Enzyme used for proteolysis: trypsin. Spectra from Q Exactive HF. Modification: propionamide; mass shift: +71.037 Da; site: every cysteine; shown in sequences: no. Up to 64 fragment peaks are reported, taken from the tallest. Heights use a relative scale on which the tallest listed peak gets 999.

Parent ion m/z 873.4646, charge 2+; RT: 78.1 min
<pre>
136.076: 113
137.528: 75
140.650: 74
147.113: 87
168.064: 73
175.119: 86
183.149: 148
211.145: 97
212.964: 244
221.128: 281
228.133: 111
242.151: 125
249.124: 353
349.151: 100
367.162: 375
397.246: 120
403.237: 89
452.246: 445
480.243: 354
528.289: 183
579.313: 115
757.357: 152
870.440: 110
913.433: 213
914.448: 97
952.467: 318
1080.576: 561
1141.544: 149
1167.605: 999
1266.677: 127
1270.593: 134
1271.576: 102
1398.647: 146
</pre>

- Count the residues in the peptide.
  Residues: 17.

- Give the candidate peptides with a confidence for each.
  (pyro)-QASPLVSPLLNDQAGPR
Confidence: 99%

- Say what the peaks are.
  y1 175.12
PL-CO internal 183.15
PL internal 211.15
LN internal 228.13
b4-H2O 349.15
b4 367.16
SPLV internal 397.25
a5 452.25
b5 480.24
y5 528.29
b6 579.31
y7 757.36
y8 870.44
y10 1080.58
y11 1167.61
y12 1266.68
Probable co-eluting peptide: TFVQEDIYAEFVER, charge 2, m/z 873.42; its peaks: b2 249.12, y7 913.43, y9 1141.54, y10 1270.59, y11 1398.65